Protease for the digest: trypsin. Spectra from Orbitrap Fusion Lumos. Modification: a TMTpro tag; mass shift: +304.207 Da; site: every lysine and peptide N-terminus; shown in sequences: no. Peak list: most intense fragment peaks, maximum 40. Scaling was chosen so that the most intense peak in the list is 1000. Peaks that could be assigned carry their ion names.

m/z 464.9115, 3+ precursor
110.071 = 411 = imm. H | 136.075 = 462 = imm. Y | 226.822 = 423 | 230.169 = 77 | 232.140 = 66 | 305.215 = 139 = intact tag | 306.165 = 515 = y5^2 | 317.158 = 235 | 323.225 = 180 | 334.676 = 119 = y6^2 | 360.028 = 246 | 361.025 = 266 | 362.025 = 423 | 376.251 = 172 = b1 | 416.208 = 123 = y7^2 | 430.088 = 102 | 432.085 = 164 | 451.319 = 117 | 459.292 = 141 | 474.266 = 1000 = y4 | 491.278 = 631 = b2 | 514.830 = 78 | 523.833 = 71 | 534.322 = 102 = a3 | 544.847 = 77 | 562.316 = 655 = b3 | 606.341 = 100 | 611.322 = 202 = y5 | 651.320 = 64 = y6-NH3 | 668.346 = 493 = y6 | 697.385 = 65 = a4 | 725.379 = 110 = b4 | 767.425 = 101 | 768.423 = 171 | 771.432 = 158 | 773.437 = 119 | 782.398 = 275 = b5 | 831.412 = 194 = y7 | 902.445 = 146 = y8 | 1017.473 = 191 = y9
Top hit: AN(+0.98)AYGHGIER
Assignment confidence: confident
Modifications: deamidation on N2; Calculated monoisotopic mass: 1391.7118 Da; Intensity explained: 65%; Bonds covered: 6 of 9; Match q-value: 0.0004; Observed mass: 1391.713 Da; Order not shown by the fragments: G7-R10